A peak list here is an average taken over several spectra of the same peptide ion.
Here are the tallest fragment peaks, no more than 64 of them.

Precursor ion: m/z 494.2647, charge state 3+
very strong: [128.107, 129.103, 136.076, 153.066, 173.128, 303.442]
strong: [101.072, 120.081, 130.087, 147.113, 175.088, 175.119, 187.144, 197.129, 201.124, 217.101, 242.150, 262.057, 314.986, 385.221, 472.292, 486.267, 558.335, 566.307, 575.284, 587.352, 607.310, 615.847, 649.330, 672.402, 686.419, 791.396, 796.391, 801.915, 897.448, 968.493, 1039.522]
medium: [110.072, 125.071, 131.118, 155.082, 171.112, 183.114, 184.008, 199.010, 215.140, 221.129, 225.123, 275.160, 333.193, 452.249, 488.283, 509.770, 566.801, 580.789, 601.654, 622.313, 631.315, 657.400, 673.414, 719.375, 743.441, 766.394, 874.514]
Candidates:
- VTLQAATFYTHTK | near certain
Chemical formula: C68H105N17O20
Monoisotopic mass: 1479.7722 Da
Bond coverage: 9 of 12
Peak assignments: 173.13 [a2], 136.08 [immonium Y], 129.10 [y1-H2O], 120.08 [immonium F], 1039.52 [y9], 649.33 [y5], 101.07 [immonium Q], 201.12 [b2], 968.49 [y8], 796.39 [y6], 897.45 [y7], 486.27 [y4], 147.11 [y1], 575.28 [y10-H2O++], 130.09 [y1-NH3], 385.22 [y3], 183.11 [b2-H2O], 631.32 [y5-H2O], 110.07 [immonium H]

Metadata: Origin (species): Escherichia coli. Acquired with HCD fragmentation.